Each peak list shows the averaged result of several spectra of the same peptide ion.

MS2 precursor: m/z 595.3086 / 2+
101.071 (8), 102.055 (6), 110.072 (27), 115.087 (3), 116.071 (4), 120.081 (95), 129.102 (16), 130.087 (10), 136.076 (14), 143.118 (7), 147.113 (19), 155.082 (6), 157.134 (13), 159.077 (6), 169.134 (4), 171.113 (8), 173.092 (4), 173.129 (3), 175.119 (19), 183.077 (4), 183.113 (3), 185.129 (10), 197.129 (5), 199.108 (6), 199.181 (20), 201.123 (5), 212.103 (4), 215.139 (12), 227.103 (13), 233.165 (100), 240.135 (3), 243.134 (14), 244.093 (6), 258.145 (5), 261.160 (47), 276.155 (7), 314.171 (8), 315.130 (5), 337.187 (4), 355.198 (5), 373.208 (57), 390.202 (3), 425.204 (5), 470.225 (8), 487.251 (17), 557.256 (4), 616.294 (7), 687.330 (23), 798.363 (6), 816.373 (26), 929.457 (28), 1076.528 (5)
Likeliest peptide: LFLEAENPEK
Est. probability: 0.99
Other candidates: none close
Modified residues: none | Calculated mass: 1188.6027 Da | Bond coverage: 9 of 9 | Source protein: ATP-dependent Clp protease proteolytic subunit (clpP, P0A6G7) | Organism: Escherichia coli
Marked peaks:
Imm-E 102.055
Imm-F 120.081
y1-H2O 129.102
y1-NH3 130.087
y1 147.113
int(PE-CO) 199.108
int(NP) 212.103
int(LE-CO) 215.139
int(PE) 227.103
a2 233.165
int(LE) 243.134
int(EN) 244.093
y2-H2O 258.145
b2 261.160
y2 276.155
int(LEA) 314.171
int(AEN) 315.130
y3-H2O 355.198
y3 373.208
int(FLE) 390.202
y4-NH3 470.225
y4 487.251
y5 616.294
y6 687.330
y7-H2O 798.363
y7 816.373
y8 929.457
y9 1076.528

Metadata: Sample species: Escherichia coli. Fragmentation was done with HCD.